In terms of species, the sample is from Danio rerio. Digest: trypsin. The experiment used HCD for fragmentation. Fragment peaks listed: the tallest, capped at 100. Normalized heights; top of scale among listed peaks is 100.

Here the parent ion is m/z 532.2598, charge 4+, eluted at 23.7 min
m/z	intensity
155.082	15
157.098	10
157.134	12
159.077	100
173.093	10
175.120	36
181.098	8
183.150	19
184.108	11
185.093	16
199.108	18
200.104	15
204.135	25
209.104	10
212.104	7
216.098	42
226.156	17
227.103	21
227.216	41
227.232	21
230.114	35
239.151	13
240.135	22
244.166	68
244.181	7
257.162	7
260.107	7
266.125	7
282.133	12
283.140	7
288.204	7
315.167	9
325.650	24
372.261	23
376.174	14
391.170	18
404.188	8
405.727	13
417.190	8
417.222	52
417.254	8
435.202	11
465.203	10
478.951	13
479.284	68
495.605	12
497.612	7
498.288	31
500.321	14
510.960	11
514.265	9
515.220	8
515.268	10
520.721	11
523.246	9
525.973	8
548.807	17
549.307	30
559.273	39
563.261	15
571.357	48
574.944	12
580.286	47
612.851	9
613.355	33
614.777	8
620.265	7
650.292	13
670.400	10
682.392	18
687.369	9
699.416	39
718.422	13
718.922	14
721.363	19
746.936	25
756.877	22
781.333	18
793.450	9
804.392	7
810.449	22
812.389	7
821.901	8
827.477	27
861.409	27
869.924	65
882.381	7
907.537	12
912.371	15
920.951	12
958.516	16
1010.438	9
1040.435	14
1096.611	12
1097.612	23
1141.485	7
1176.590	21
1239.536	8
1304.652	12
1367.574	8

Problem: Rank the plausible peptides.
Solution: SAGATPEAHQSMMQQAQKPK - firm

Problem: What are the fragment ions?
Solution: 159.08 b2; 244.17 y2; 869.92 y15 2+; 571.36 y5; 580.29 y15 3+; 216.10 b3; 699.42 y6; 230.11 internal-GAT; 827.48 y7; 861.41 y15-NH3 2+; 372.26 y3; 810.45 y7-NH3; 756.88 y13 2+; 1176.59 y10; 721.36 y12 2+; 682.39 y6-NH3; 226.16 y2-H2O; 958.52 y8; 563.26 internal-PEAHQ; 200.10 internal-AGA; 500.32 y4; 650.29 internal-PEAHQS; 405.73 y7-NH3 2+; 1304.65 y11; 435.20 internal-PEAH; 212.10 internal-GAT-H2O; 812.39 y14-H2O 2+

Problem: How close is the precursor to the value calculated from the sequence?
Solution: We calculate m/z 532.2584, so the error is +2.6 ppm.

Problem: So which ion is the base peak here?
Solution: m/z 159.077 represents b2, namely the first 2 residues (SA), charge 1+.

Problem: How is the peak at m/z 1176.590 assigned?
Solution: m/z 1176.590 is labelled y10, which refers to the last 10 residues (SMMQQAQKPK), charge 1+.

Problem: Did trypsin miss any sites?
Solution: Count: 0.